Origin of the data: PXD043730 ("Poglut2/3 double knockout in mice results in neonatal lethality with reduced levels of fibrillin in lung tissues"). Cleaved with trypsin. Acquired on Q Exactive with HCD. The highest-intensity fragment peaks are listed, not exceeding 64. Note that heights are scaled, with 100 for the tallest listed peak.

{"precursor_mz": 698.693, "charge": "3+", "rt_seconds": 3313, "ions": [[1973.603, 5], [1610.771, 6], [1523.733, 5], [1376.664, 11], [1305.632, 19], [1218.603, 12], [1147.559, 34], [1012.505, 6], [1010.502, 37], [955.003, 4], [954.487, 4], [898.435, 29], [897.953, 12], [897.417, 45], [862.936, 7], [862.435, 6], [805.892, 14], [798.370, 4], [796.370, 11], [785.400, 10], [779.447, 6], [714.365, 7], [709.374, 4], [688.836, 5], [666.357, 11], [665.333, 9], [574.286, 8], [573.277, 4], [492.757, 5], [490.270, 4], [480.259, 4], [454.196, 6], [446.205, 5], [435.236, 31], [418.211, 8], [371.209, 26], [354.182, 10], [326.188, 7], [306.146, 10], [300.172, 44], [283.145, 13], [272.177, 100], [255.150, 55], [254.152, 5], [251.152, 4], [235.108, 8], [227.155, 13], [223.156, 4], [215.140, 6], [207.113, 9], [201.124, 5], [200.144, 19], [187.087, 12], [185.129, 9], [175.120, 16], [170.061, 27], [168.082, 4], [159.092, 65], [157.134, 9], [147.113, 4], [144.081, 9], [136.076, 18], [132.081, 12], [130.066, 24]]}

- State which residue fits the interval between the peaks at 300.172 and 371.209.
  Gap: 71.037 | Match: alanine (A) | Residue mass: 71.037

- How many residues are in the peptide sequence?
  The peptide is 18 residues long.

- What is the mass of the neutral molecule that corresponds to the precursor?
  The value is 2093.057 Da, the product of (m/z − 1.00728) and 3.

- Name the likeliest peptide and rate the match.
  WLAISFASAHLTMTEPYR (99%)

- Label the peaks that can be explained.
  - imm(Y), 136.076
- int. LA-CO, 157.134
- imm(W), 159.092
- y1, 175.120
- int. LA, 185.129
- int. IS, 201.124
- int. SF-CO, 207.113
- int. LT, 215.140
- int. HL-CO, 223.156
- int. SF, 235.108
- int. HL, 251.152
- a2, 272.177
- b2, 300.172
- int. SFA, 306.146
- b3, 371.209
- y3-NH3, 418.211
- y3, 435.236
- y9(2+), 574.286
- y5, 665.333
- y12(2+), 688.836
- y6, 796.370
- y14(2+), 805.892
- y15(2+), 862.435
- y15(2+)+i, 862.936
- y7, 897.417
- y16(2+), 897.953
- y17(2+), 954.487
- y8, 1010.502
- y9, 1147.559
- y10, 1218.603
- y11, 1305.632
- y12, 1376.664
- y13, 1523.733
- y14, 1610.771

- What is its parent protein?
  Adipocyte enhancer-binding protein 1 (Aebp1, Q640N1), residues 805 to 822.

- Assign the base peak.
  m/z 272.177: a2, the first 2 residues (WL), charge 1+, minus CO.

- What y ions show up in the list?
  y1, y3, y5, y6, y7, y8, y9, y10, y11, y12, y13, y14, y15, y16 and y17.

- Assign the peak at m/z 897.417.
  The signal at m/z 897.417 corresponds to y7, namely the last 7 residues (TMTEPYR), charge 1+.